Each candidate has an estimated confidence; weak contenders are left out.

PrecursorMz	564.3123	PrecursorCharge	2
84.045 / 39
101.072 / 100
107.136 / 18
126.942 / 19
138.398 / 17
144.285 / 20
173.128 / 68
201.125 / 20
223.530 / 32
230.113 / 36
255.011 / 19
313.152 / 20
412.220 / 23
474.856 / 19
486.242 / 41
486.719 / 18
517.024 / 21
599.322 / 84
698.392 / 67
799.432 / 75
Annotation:
* 486.24 = y4
* 599.32 = y5
* 698.39 = y6
* 799.43 = y7
* 201.13 = b2
* 412.22 = b4-H2O
* 173.13 = a2
* 230.11 = internal TQ
* 84.05 = Q-NH3 immonium
* 101.07 = Q immonium
Candidate: VTQTVLSHSR [0.99]
Modifications: none
Formula: C47H82N16O16
Precursor error: +0.5 ppm
Bond coverage: 5 of 9
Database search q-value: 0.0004
Protein match: Biotin carboxylase (SMACR_09567, A0A8S8ZG96)
Position in protein: 959-968
Stretches of unproven order: V1-T2, S7-R10

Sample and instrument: The sample under study is from Sordaria macrospora. Recorded for this sample: material: mycelium, biotin affinity-enriched proteins; medium: Biomalt maize medium. Enzyme used for proteolysis: trypsin. Spectra were acquired on Q Exactive HF. These are deconvoluted peaks, so an ion of higher charge, the precursor included, can appear at its 1+ m/z.